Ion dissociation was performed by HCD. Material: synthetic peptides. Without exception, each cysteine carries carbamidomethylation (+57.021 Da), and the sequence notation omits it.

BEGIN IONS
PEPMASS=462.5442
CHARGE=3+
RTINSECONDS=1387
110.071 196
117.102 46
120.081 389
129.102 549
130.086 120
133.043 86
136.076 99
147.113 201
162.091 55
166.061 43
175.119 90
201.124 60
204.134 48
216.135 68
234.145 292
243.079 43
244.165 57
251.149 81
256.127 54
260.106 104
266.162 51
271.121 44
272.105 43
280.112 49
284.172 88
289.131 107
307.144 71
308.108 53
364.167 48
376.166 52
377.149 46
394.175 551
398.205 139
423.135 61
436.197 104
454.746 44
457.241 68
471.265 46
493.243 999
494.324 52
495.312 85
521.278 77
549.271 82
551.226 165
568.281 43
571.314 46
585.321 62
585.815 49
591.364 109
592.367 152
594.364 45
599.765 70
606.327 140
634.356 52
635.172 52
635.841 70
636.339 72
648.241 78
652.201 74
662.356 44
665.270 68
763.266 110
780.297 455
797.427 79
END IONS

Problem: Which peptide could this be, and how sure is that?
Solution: KCFDNDIVCSK - 99%

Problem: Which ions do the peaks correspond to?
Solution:
- 147.113: y1 +K
- 234.145: y2 +S
- 394.175: y3 +C
- 493.243: y4 +V
- 606.327: y5 +I
- 289.131: b2 +KC
- 436.197: b3 +F
- 551.226: b4 +D
- 665.270: b5 +N
- 780.297: b6 +D
- 129.102: y1-H2O
- 130.086: y1-NH3
- 216.135: y2-H2O
- 376.166: y3-H2O
- 377.149: y3-NH3
- 271.121: b2-H2O
- 272.105: b2-NH3
- 648.241: b5-NH3
- 763.266: b6-NH3
- 260.106: int. VC
- 280.112: int. CF-CO
- 308.108: int. CF
- 423.135: int. CFD
- 120.081: imm F
- 133.043: imm C(cam)

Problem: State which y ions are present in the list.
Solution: y1, y2, y3, y4 and y5.

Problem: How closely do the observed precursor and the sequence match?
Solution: Against the calculated m/z of 462.5445, the error is -0.5 ppm.

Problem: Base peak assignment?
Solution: The peak at m/z 493.243 is assigned to y4, which represents the last 4 residues (VCSK), charge 1+.